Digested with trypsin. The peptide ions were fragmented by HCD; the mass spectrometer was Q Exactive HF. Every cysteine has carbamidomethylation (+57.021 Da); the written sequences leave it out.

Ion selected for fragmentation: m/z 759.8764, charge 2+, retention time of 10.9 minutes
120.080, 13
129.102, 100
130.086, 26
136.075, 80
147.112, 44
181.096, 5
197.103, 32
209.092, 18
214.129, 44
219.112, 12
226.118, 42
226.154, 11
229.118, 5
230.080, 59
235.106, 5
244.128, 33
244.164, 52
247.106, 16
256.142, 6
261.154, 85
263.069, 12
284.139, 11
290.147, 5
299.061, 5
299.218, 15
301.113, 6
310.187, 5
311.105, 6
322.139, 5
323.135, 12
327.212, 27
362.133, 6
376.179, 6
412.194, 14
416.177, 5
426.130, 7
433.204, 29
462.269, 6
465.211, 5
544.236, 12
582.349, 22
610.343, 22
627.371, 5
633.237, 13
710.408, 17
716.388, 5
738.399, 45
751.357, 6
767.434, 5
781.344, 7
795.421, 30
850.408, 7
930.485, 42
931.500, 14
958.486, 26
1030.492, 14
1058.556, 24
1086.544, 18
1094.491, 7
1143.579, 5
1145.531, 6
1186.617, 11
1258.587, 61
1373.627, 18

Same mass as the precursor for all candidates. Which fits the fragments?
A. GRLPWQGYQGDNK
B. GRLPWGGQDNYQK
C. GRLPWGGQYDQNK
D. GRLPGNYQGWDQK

Candidate A.

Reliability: near certain
Annotation: y1-H2O 129.102; y1-NH3 130.086; Imm-Y 136.075; y1 147.112; b2-NH3 197.103; b2 214.129; y2-NH3 244.128; int(PW-CO) 256.142; y2 261.154; int(PW) 284.139; a3 299.218; int(QGD) 301.113; b3-NH3 310.187; b3 327.212; y3 376.179; int(PWQ) 412.194; y4-NH3 416.177; y4 433.204; y5-NH3 544.236; a5 582.349; b5 610.343; a6 710.408; b6 738.399; precursor-NH3²⁺ 751.357; y7 781.344; b7 795.421; a8 930.485; b8 958.486; b9 1086.544; b11 1258.587